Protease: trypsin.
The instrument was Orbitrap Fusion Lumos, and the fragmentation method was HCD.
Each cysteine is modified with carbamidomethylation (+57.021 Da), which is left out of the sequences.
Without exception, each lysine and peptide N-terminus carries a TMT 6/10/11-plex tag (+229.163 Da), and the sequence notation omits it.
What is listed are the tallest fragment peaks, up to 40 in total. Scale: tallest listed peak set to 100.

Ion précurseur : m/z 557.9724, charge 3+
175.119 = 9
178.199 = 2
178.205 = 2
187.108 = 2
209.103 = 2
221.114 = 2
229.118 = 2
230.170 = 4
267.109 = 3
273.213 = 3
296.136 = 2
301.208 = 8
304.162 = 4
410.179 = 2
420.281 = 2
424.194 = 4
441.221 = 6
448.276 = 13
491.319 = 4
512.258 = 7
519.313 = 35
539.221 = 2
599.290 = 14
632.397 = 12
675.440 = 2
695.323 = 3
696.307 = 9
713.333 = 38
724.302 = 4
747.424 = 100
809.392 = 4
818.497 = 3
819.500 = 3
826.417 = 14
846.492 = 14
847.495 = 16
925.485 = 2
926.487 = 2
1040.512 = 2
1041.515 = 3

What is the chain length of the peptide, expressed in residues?
The peptide is 13 residues long.

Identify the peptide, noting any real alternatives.
1. AFALDVINSAHER	confident

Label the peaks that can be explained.
175.12: y1 | 209.10: internal AH | 221.11: y3++ | 229.12: internal LD | 230.17: whole tag | 267.11: internal HE | 273.21: a1 | 296.14: internal SAH | 301.21: b1 | 304.16: y2 | 410.18: internal NSAH | 420.28: a2 | 424.19: y3-NH3 | 441.22: y3 | 448.28: b2 | 491.32: a3 | 512.26: y4 | 519.31: b3 | 599.29: y5 | 632.40: b4 | 695.32: y6-H2O | 696.31: y6-NH3 | 713.33: y6 | 747.42: b5 | 809.39: y7-NH3 | 818.50: a6 | 826.42: y7 | 846.49: b6 | 925.49: y8 | 926.49: y8 M+1 | 1040.51: y9

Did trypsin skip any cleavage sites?
Zero.

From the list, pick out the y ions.
y1, y2, y3, y4, y5, y6, y7, y8 and y9.